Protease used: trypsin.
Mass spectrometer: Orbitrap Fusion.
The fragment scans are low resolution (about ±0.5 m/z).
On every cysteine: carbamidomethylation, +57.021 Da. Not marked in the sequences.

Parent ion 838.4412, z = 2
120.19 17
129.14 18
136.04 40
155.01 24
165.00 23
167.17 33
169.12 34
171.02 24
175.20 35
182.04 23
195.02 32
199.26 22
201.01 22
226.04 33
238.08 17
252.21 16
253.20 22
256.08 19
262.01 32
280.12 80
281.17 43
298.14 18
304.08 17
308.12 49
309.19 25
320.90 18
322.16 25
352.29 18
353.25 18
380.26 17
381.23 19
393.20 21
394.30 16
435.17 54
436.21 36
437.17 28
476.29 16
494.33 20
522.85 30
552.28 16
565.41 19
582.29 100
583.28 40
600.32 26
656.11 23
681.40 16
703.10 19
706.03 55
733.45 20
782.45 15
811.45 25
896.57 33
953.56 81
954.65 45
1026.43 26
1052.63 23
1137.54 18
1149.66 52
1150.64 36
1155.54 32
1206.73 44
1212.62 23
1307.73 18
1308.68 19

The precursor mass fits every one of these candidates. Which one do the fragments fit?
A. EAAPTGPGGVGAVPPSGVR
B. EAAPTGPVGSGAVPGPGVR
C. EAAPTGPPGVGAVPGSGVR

(B)

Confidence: confident, 99%
Fragment matches: 582.29 y(6); 953.56 y(11); 1149.66 y(13); 954.65 y(11) M+1; 1206.73 y(14); 583.28 y(6) M+1; 1150.64 y(13) M+1; 175.20 y(1); 896.57 y(10); 1052.63 y(12); 201.01 b(2); 703.10 y(16)^2; 565.41 y(6)-NH3; 1307.73 y(15); 681.40 y(7)